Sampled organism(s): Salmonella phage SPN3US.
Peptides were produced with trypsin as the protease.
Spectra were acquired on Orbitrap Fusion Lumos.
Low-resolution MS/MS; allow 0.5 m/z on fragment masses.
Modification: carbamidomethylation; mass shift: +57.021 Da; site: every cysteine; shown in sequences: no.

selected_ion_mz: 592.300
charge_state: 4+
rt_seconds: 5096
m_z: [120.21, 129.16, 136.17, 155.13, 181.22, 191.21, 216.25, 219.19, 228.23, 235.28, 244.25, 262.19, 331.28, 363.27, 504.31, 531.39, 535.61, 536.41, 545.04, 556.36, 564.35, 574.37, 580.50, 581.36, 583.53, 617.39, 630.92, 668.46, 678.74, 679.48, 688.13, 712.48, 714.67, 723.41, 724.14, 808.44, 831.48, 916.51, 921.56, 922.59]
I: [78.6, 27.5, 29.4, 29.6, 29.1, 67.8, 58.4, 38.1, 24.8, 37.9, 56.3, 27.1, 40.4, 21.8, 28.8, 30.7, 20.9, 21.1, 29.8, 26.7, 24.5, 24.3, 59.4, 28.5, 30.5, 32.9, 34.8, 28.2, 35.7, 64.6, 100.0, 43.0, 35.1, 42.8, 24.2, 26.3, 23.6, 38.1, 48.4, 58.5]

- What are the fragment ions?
  Imm-F 120.21, y1-H2O 129.16, Imm-Y 136.17, a2 191.21, b2 219.19, y2 244.25, y3 331.28, y5 531.39, y9^2 or b10-H2O^2 545.04, b5-NH3 564.35, y10^2 580.50, y11^2 630.92, y6 668.46, y12^2 688.13, y13^2 723.41, b7 808.44, y7 831.48, b8 921.56

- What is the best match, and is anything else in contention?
  AFSQFLNLANTAEQYHSISPK
Probability correct: 99%

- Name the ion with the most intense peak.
  The signal at m/z 688.13 corresponds to y12^2, namely the last 12 residues (NTAEQYHSISPK), charge 2+.

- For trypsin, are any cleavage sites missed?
  The peptide contains none.

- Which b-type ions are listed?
  b2, b7 and b8.

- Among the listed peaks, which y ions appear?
  y2, y3, y5, y6, y7, y10, y11, y12 and y13.